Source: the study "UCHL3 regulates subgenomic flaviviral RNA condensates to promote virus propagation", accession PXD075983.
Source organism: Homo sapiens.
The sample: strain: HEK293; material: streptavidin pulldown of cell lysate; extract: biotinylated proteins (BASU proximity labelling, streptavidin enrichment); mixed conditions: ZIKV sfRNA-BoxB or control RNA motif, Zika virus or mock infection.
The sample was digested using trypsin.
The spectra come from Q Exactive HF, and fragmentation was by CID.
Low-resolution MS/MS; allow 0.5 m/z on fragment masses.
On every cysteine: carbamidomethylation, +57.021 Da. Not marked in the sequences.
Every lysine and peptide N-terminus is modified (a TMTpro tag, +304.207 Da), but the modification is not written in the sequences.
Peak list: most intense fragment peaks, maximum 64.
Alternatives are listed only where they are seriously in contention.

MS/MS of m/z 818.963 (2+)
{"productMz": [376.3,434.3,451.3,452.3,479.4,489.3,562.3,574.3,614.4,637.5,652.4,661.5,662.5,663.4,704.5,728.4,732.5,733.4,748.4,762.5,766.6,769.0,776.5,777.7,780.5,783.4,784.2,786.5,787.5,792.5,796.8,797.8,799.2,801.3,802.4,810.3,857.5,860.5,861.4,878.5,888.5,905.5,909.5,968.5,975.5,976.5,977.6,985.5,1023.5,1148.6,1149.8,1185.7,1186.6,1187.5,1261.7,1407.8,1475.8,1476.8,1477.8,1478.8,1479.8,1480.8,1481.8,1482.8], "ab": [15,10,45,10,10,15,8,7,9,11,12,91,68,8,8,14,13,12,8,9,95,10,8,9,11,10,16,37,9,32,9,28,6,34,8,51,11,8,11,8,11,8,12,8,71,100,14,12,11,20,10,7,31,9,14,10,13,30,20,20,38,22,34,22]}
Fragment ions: y1 +K 451.3, y2 +Y 614.4, y3 +N 728.4, y4 +E 857.5, y5 +Q 985.5, y6 +Y 1148.6, y7 +L 1261.7, b1 +A 376.3, b2 +L 489.3, b3 +Y 652.4, b4 +Q 780.5, b5 +E 909.5, b6 +N 1023.5, b7 +Y 1186.6, y1-NH3 434.3, y5-NH3 968.5, b4-H2O 762.5, precursor-H2O^2 810.3, y1+i 452.3, y6+i 1149.8, b7+i 1187.5
Call: ALYQENYK
Assignment confidence: 99%
Modified residues: only the fixed ones; Chemical formula: C63[13C]14H119N13[15N]4O21; Monoisotopic mass: 1635.9118 Da; Matched intensity: 25%; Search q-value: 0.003; Source protein: Methylcrotonoyl-CoA carboxylase beta chain, mitochondrial (MCCC2, Q9HCC0); Taxon: Homo sapiens; Precursor neutral mass: 1635.911 Da; Termini: one end was not made by the enzyme